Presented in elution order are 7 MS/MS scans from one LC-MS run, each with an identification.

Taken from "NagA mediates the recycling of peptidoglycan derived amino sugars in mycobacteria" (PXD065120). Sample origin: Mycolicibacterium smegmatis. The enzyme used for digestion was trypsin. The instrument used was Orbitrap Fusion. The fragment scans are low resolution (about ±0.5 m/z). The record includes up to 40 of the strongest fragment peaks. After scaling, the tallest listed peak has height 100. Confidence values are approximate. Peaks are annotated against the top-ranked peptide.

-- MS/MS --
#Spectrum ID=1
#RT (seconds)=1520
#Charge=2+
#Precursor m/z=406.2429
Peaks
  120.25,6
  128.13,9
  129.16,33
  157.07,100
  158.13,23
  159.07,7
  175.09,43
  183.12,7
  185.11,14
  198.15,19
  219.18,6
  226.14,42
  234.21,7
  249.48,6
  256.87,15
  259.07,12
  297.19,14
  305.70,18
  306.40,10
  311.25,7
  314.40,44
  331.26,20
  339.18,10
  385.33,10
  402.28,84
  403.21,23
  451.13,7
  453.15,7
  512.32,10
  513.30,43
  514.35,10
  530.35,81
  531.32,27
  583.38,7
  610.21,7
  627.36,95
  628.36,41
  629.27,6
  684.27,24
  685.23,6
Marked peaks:
* 157.07 = a2+ or y1-H2O+
* 175.09 = y1+
* 185.11 = b2+
* 314.40 = y6++
* 331.26 = y3+
* 385.33 = y4-NH3+
* 402.28 = y4+
* 403.21 = y4+ isotope
* 512.32 = y5-H2O+
* 513.30 = y5-NH3+
* 514.35 = y5-NH3+ isotope
* 530.35 = y5+
* 531.32 = y5+ isotope
* 627.36 = y6+
* 628.36 = y6+ isotope
Best candidate: ALPQAGVR - near certain, 99%
Molecular formula: C35H62N12O10 | Calculated monoisotopic mass: 810.4712 Da | Species: Mycolicibacterium smegmatis

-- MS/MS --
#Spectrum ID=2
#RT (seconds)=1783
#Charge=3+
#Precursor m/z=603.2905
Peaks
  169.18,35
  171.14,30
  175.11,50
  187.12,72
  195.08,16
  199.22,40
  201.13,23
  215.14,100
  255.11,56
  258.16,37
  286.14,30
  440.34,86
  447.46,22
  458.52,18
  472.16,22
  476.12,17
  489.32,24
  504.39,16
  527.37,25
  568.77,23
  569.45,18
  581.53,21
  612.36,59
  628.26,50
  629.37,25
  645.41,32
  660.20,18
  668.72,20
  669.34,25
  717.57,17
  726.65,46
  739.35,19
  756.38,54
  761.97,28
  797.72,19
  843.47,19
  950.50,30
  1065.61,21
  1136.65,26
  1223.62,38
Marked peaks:
* 175.11 = y1+
* 187.12 = a2+
* 215.14 = b2+
* 258.16 = a3+
* 286.14 = b3+
* 440.34 = y4+
* 447.46 = y8++
* 458.52 = b10++
* 472.16 = b5+
* 476.12 = y9++
* 527.37 = y5+
* 568.77 = y11++
* 612.36 = y12++
* 628.26 = y6+
* 629.37 = y6+ isotope
* 668.72 = y13++
* 717.57 = y14-H2O++
* 726.65 = y14++
* 739.35 = y7-NH3+
* 756.38 = y7+
* 761.97 = y15++
* 797.72 = y16++
* 950.50 = y9+
* 1065.61 = y10+
* 1136.65 = y11+
* 1223.62 = y12+
Best candidate: VDAADLSADGHQTSPPAR - near certain, 99%
Molecular formula: C74H118N24O29 | Calculated monoisotopic mass: 1806.8497 Da | Species: Mycolicibacterium smegmatis

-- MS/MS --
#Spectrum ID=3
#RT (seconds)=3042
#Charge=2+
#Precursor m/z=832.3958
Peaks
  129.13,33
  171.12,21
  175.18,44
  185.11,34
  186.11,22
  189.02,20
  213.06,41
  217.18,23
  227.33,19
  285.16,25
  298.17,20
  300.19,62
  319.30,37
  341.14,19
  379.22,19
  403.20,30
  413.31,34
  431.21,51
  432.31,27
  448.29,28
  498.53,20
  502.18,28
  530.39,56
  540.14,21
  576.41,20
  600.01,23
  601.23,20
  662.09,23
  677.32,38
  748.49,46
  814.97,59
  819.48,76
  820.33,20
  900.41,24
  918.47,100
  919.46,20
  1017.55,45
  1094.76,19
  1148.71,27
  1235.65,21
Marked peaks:
* 129.13 = y1-H2O+
* 189.02 = a2+
* 217.18 = b2+
* 319.30 = y3+
* 448.29 = y4+
* 576.41 = y6+
* 677.32 = y7+
* 748.49 = y8+
* 819.48 = y9+
* 820.33 = y9+ isotope
* 900.41 = y10-H2O+
* 918.47 = y10+
* 919.46 = y10+ isotope
* 1017.55 = y11+
* 1148.71 = y12+
* 1235.65 = y13+
Best candidate: SEPDSMVVAATAGEATK - near certain, 99%
Molecular formula: C68H114N18O28S | Calculated monoisotopic mass: 1662.7771 Da | Species: Mycolicibacterium smegmatis

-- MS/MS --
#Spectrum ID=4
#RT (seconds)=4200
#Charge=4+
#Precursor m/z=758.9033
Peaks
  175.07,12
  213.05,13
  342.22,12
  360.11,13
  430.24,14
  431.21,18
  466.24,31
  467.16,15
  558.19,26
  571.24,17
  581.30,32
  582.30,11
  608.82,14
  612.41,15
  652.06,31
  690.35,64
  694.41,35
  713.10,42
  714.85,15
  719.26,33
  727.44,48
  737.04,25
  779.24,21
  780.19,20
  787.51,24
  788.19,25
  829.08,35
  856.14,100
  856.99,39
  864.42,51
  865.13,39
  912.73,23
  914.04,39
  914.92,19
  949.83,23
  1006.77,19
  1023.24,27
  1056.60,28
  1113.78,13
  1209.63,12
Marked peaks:
* 175.07 = y1+
* 466.24 = y4+
* 571.24 = b15+++
* 581.30 = y5+
* 608.82 = b16+++ or y16-H2O+++
* 652.06 = b17+++
* 690.35 = b18+++
* 694.41 = y6+
* 719.26 = b19+++
* 787.51 = b14++
* 856.14 = b15++
* 912.73 = b16++ or y16-H2O++
* 1006.77 = y18++
* 1113.78 = b20++
* 1209.63 = y11+
Best candidate: QARPENIIVGIRPEHIEDSALLDGYAR - near certain, 99%
Molecular formula: C132H214N40O42 | Calculated monoisotopic mass: 3031.5839 Da | Species: Mycolicibacterium smegmatis

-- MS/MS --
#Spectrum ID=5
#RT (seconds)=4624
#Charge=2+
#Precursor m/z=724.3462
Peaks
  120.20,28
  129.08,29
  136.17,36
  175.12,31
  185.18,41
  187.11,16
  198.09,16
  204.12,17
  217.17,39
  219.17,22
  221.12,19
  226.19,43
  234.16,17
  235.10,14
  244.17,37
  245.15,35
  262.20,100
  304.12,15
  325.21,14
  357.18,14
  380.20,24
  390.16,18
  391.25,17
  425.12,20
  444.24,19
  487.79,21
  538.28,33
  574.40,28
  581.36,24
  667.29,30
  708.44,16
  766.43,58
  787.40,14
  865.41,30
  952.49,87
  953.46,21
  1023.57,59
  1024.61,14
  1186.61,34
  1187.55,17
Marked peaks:
* 136.17 = Y immonium
* 175.12 = y1+
* 234.16 = a2+
* 244.17 = b2-H2O+
* 262.20 = b2+
* 304.12 = y2+
* 391.25 = y3+
* 425.12 = b3+
* 538.28 = y4+
* 667.29 = y5+
* 766.43 = y6+
* 865.41 = y7+
* 952.49 = y8+
* 953.46 = y8+ isotope
* 1023.57 = y9+
* 1024.61 = y9+ isotope
* 1186.61 = y10+
* 1187.55 = y10+ isotope
Best candidate: FNYASVVEFSER - near certain, 99%
Molecular formula: C66H94N16O21 | Calculated monoisotopic mass: 1446.6779 Da | Species: Mycolicibacterium smegmatis

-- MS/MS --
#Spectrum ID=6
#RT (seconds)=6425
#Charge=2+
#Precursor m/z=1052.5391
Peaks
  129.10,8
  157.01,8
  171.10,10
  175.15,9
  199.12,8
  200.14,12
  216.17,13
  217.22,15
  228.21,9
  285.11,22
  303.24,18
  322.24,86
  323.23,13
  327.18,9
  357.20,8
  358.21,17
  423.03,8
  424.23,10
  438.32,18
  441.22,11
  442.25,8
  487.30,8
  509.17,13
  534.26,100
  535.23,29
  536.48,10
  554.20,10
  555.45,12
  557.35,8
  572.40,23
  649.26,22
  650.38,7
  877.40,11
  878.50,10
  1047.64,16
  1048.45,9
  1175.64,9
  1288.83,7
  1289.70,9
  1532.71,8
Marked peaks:
* 129.10 = a2+
* 175.15 = y1+
* 216.17 = a3+
* 322.24 = y2+
* 327.18 = b4-H2O+
* 441.22 = b5-H2O+
* 534.26 = y4+
* 535.23 = y4+ isotope
* 554.20 = b6-H2O+
* 555.45 = b6-NH3+
* 572.40 = b6+
* 649.26 = y5+
* 650.38 = y5+ isotope
* 877.40 = y7+
* 1047.64 = y9+
* 1048.45 = y9+ isotope
* 1175.64 = y10+
* 1288.83 = y11+
* 1532.71 = y13+
Best candidate: GVSTNIPFLQAVIDDPDFR - near certain, 99%
Molecular formula: C95H146N24O30 | Calculated monoisotopic mass: 2103.0637 Da | Species: Mycolicibacterium smegmatis

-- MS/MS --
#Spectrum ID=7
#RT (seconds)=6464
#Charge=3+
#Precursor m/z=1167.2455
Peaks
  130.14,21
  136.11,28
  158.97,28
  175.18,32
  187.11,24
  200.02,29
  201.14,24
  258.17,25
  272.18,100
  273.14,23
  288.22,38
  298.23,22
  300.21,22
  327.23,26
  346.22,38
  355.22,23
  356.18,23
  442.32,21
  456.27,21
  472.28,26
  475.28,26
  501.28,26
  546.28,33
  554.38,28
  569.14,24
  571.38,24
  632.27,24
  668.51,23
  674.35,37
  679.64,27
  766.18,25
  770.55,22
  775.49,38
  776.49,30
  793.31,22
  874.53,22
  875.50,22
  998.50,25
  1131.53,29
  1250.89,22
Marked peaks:
* 130.14 = y1-NH3+
* 258.17 = y2-NH3+
* 288.22 = b3+
* 346.22 = y3+
* 475.28 = y4+
* 546.28 = y5+
* 632.27 = b6+
* 674.35 = y7+
* 775.49 = y8+
* 874.53 = y9+
* 1131.53 = y12+
Best candidate: TADVMNPSTGEVQAQVLLASAADVDAAVTGAAEAQK - very likely, 90%
Molecular formula: C146H243N41O56S | Calculated monoisotopic mass: 3498.7148 Da | Species: Mycolicibacterium smegmatis